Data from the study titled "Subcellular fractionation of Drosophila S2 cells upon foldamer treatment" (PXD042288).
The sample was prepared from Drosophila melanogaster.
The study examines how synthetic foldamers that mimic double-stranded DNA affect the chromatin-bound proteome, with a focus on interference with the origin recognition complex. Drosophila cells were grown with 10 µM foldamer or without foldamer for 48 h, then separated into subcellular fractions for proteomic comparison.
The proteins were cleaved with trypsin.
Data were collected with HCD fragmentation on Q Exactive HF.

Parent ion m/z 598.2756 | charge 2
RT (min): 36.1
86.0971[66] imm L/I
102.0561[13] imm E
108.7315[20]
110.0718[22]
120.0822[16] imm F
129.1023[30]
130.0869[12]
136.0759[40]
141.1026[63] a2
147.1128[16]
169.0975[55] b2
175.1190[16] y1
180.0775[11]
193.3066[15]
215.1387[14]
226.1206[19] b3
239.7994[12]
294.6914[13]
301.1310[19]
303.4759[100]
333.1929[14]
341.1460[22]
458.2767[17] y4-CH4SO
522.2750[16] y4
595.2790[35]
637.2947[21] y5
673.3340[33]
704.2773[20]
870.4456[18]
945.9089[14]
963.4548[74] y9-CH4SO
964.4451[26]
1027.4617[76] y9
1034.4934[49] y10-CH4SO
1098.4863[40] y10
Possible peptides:
1. PAGGEFDIM(ox)SR, 0.99
Mods: oxidation on M9
Molecular formula: C50H78N14O18S
Error: +2.3 ppm
Explained intensity: 52%
Cleavages seen: 6 of 10
From protein: Inositol-1-monophosphatase (Dmel\CG9391, Q7KTW5)
Order not fixed by the main ion series: G4-F6, I8-S10